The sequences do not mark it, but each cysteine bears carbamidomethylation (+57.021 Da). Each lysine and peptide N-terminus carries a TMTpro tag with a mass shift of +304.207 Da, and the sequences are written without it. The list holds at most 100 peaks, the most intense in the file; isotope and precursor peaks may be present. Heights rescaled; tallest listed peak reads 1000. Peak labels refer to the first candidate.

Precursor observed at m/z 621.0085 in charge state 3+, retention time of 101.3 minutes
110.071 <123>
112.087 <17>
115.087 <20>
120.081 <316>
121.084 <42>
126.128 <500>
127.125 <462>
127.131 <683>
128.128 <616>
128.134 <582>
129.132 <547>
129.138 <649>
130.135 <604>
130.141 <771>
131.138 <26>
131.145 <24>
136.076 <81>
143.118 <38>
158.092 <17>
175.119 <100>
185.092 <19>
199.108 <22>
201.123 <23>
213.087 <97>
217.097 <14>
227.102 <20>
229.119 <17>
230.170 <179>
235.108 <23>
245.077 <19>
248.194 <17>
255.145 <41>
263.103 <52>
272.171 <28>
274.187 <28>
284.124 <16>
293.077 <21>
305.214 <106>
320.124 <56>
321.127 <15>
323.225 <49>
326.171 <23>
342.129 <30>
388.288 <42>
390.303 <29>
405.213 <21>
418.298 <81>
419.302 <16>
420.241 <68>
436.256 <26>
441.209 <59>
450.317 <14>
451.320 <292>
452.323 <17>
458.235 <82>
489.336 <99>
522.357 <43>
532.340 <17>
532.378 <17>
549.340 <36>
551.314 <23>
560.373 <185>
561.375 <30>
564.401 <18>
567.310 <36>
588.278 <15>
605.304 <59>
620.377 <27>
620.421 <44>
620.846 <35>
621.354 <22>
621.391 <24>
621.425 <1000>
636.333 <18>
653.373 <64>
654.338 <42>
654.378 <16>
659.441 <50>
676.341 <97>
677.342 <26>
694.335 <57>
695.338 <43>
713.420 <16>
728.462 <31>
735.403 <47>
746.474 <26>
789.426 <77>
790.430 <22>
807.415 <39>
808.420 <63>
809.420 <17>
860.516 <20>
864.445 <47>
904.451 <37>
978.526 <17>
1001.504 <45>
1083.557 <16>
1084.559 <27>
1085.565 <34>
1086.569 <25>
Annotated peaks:
imm(R-NH3): 112.087
imm(F): 120.081
imm(F) isotope: 121.084
tag reporter: 126.128
tag reporter: 127.125
tag reporter: 127.131
tag reporter: 128.128
tag reporter: 128.134
tag reporter: 129.132
tag reporter: 129.138
tag reporter: 130.135
tag reporter: 130.141
tag reporter: 131.138
tag reporter: 131.145
y1-NH3: 158.092
y1: 175.119
internal PGE: 284.124
cleaved tag: 305.214
internal PDI: 326.171
a1: 390.303
b1: 418.298
b1 isotope: 419.302
y4-NH3: 441.209
y4: 458.235
b2: 489.336
a3: 532.378
b3: 560.373
b3 isotope: 561.375
y5-NH3: 588.278
y5: 605.304
b4: 659.441
y6: 676.341
y6 isotope: 677.342
b5-H2O: 728.462
b5: 746.474
y7: 789.426
y7 isotope: 790.430
b6: 860.516
y8: 904.451
y9: 1001.504
Candidates, best first:
* IAAVSNPDIAFPGER (99%)
Modifications: only the fixed ones | Precursor mass error: -1.6 ppm | Intensity explained: 68% | Bonds covered: 12 of 14 | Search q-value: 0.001 | Source protein: Protein unc-45 homolog B (UNC45B, Q8IWX7) | Position in protein: 701-715 | Species: Homo sapiens | Neutral mass: 1860.004 Da | Residues whose order the peaks leave open: P12-E14

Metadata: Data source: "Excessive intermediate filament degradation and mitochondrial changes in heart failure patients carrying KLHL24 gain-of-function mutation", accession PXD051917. The sample was prepared from Homo sapiens. The digest was prepared with trypsin. The spectra come from Orbitrap Exploris 480, and fragmentation was by HCD.